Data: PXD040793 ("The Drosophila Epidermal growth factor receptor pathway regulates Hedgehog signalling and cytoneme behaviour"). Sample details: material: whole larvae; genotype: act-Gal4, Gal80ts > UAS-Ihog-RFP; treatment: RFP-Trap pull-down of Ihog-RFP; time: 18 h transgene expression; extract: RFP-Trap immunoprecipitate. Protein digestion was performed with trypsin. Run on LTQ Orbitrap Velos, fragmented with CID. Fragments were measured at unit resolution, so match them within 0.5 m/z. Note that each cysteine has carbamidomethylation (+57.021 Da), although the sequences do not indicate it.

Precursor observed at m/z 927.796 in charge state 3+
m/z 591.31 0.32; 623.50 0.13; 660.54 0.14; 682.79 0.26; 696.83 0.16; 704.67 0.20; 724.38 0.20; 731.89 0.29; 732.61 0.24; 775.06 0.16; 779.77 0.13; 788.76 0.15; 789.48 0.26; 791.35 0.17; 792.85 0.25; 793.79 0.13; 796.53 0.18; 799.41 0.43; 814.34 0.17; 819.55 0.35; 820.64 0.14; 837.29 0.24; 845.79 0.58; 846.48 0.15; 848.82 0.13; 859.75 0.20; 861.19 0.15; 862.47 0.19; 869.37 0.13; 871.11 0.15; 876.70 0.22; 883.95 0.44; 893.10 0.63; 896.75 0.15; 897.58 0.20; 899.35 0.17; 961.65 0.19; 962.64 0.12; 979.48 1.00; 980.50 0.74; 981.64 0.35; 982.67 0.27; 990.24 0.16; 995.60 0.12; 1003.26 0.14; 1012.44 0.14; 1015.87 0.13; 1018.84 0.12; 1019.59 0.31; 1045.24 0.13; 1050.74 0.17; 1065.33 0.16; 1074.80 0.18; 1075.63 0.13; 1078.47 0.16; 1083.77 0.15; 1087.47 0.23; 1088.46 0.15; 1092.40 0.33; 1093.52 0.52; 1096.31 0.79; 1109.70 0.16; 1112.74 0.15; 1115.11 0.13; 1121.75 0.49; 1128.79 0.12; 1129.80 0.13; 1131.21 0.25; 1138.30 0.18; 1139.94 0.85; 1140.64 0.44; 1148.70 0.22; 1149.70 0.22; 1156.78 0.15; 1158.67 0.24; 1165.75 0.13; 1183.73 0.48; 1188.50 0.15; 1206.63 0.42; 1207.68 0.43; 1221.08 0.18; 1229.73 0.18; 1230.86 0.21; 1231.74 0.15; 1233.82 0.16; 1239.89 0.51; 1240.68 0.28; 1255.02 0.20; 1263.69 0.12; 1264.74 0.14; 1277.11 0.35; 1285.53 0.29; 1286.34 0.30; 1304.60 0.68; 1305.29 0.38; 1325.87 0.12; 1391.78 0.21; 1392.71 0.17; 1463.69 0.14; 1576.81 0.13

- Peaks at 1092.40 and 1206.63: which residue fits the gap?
  Spacing 114.23 -> asparagine (N), residue mass 114.04.

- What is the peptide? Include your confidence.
  1. VIEQADLEHLDQALNICDLSSLER	confident

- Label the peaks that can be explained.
  y5 at 591.31 | y11++ at 660.54 | b13++ at 731.89 | y7 at 819.55 | y7 isotope at 820.64 | b15++ at 845.79 | b16-H2O++ at 893.10 | y8 at 979.48 | y8 isotope at 980.50 | y9 at 1092.40 | b19++ at 1096.31 | b20++ at 1139.94 | b10 at 1148.70 | y20++ at 1156.78 | y10 at 1206.63 | y21++ at 1221.08 | b22++ at 1239.89 | b11 at 1263.69 | b23++ at 1304.60 | b12 at 1391.78 | b12 isotope at 1392.71

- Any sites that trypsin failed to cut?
  Missed sites: 0.

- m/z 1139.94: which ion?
  At m/z 1139.94: b20++, corresponding to the first 20 residues (VIEQADLEHLDQALNICDLS), charge 2+.